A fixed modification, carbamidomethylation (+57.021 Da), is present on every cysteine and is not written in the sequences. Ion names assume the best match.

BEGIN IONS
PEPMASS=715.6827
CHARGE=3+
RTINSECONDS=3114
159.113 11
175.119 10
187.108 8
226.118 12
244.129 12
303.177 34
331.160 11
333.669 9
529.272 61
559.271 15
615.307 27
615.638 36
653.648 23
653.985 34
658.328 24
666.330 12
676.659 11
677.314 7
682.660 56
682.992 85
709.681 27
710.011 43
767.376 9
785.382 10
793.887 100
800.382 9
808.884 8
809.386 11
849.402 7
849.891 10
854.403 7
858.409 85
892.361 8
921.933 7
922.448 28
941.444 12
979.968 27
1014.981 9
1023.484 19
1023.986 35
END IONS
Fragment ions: 175.119 -> y1+, 303.177 -> y2+, 529.272 -> y4+, 666.330 -> y5+, 333.669 -> y5++, 767.376 -> y6+, 854.403 -> y7+, 941.444 -> y8+, 658.328 -> y11++, 793.887 -> y14++, 858.409 -> y15++, 922.448 -> y16++, 615.307 -> y16+++, 979.968 -> y17++, 653.648 -> y17+++, 1023.484 -> y18++, 682.660 -> y18+++, 187.108 -> b2+, 559.271 -> b5+, 808.884 -> b15++, 921.933 -> b17++, 849.402 -> y15-H2O++, 849.891 -> y15-NH3++, 159.113 -> a2+, 709.681 -> p-H2O+++, 710.011 -> p-NH3+++, 244.129 -> DK internal, 331.160 -> SDK internal, 615.638 -> y16+++ isotope, 653.985 -> y17+++ isotope, 682.992 -> y18+++ isotope, 809.386 -> b15++ isotope, 1023.986 -> y18++ isotope
Assignment: VSDKEGVDRFASSTHPEQR
ID confidence: high
Molecular formula: C89H141N29O33
Precursor error: +0.8 ppm
Matched intensity: 93%
Bond coverage: 13 of 18
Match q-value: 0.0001
Observed mass: 2144.026 Da
Order not shown by the fragments: G6-D8, R9-A11, P16-E17

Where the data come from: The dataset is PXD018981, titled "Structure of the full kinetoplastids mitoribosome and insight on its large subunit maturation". Organisms in this study: Leishmania tarentolae and Trypanosoma cruzi cruzi. Proteolysis: trypsin. What were the spectra measured on? Q Exactive.